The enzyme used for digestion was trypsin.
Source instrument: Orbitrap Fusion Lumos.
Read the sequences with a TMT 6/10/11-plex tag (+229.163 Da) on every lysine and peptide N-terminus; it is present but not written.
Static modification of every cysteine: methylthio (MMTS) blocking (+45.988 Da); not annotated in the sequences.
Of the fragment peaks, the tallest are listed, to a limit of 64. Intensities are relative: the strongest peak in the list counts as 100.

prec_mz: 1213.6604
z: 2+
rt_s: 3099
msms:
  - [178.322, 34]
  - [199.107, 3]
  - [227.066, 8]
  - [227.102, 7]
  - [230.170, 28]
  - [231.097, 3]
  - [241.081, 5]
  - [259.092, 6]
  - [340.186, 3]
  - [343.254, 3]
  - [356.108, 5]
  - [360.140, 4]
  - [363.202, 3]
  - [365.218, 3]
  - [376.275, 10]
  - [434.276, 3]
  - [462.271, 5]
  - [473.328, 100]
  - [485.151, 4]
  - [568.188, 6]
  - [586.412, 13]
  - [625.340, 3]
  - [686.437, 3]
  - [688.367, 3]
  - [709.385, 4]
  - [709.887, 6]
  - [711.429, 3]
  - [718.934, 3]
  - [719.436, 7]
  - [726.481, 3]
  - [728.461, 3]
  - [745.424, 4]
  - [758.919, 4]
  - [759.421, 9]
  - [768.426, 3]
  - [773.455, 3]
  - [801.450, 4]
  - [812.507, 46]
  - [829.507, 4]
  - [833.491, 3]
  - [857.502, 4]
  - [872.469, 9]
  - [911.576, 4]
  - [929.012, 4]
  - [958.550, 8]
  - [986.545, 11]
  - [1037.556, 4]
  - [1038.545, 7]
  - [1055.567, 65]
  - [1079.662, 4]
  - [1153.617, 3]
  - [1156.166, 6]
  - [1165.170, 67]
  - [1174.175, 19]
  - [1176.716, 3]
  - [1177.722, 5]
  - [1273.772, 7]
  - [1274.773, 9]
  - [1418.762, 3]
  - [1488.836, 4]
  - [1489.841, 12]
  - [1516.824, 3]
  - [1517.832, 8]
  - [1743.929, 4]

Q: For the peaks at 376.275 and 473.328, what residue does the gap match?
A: The spacing comes out at 97.053. That corresponds to proline (P), residue mass 97.053.

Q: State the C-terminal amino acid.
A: K, that is, lysine.

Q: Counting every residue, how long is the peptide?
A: Length: 17 residues.

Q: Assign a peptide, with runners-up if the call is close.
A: ITQREES(ph)PPPAVPEIPK (confidence 0.99)

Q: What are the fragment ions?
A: 199.107 = PE-CO internal, 227.102 = PE internal, 230.170 = tag ion, 231.097 = EE-CO internal, 241.081 = EE-H2O internal, 259.092 = EE internal, 340.186 = PEI internal, 343.254 = b1, 363.202 = PPPA internal, 365.218 = PPAV internal, 376.275 = y1, 462.271 = PPPAV internal, 473.328 = y2, 586.412 = y3, 625.340 = b9-H3PO4(2+), 709.385 = b11-H3PO4(2+), 709.887 = b11-H3PO4(2+) M+1, 711.429 = b4-NH3, 728.461 = b4, 758.919 = b12-H3PO4(2+), 812.507 = y5, 829.507 = a5, 857.502 = b5, 911.576 = y6, 958.550 = a6, 986.545 = b6, 1055.567 = b7-H3PO4, 1079.662 = y8, 1176.716 = y9, 1273.772 = y10, 1274.773 = y10 M+1, 1516.824 = b12-H3PO4

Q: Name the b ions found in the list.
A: b1, b4, b5 and b6.